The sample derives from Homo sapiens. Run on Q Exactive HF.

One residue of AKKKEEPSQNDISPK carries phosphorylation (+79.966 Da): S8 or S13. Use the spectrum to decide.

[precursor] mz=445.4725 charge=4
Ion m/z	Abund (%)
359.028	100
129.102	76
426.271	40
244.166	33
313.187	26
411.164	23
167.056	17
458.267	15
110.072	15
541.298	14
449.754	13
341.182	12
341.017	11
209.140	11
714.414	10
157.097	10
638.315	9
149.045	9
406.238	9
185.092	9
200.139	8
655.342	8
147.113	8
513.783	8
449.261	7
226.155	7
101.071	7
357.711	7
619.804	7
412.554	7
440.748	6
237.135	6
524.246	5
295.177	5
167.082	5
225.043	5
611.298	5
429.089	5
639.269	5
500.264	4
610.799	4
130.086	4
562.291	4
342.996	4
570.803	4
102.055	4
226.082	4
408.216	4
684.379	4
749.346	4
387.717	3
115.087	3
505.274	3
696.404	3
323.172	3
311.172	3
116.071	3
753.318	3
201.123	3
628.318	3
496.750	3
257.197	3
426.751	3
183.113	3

S13 bears the modification, and the peptide is AKKKEEPSQNDIS[+79.9663]PK. Looking at y3 at 411.164, b8^2 at 449.754 and b9^2 at 513.783, the match is with S13, not with S8.

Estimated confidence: very strong
Fragment matches:
147.113 y1
244.166 y2
411.164 y3
524.246 y4
639.269 y5
753.318 y6
200.139 b2
714.414 b6
357.711 b6^2
406.238 b7^2
449.754 b8^2
513.783 b9^2
570.803 b10^2
628.318 b11^2
129.102 y1-18
130.086 y1-17
226.155 y2-18
313.187 y3-98
157.097 y3-98^2
426.271 y4-98
541.298 y5-98
655.342 y6-98
183.113 b2-17
696.404 b6-18
440.748 b8-18^2
505.274 b9-17^2
562.291 b10-17^2
619.804 b11-17^2
101.071 imm Q
102.055 imm E